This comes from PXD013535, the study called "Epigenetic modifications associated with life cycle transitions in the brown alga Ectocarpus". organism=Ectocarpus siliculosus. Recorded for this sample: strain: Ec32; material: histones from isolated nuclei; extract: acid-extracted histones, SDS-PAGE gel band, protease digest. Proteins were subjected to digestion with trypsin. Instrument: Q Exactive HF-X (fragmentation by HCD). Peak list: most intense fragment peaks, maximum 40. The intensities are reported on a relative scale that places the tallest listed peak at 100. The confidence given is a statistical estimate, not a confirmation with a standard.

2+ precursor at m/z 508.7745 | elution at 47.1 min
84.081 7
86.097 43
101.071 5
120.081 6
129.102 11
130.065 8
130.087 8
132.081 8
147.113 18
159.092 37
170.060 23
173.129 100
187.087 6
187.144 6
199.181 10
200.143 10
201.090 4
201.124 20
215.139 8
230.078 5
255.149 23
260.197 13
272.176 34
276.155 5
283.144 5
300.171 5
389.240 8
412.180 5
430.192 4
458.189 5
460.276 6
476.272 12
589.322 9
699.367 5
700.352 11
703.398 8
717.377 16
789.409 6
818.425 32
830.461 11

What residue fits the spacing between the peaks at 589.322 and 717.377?
The match is glutamine (Q): gap 128.055, residue mass 128.059.

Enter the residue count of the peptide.
Residue count: 8.

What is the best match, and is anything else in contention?
WLQEAEIK [high]

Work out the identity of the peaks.
mz,ion
84.081,imm(K-NH3)
86.097,imm(L/I)
101.071,imm(Q)
129.102,y1-H2O
130.087,y1-NH3
147.113,y1
159.092,imm(W)
260.197,y2
272.176,a2
300.171,b2
389.240,y3
458.189,internal QEAE
460.276,y4
589.322,y5
699.367,y6-H2O
700.352,y6-NH3
717.377,y6
830.461,y7

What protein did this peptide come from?
Light harvesting complex protein (LHCP8, D7G0D5), residues 81 to 88.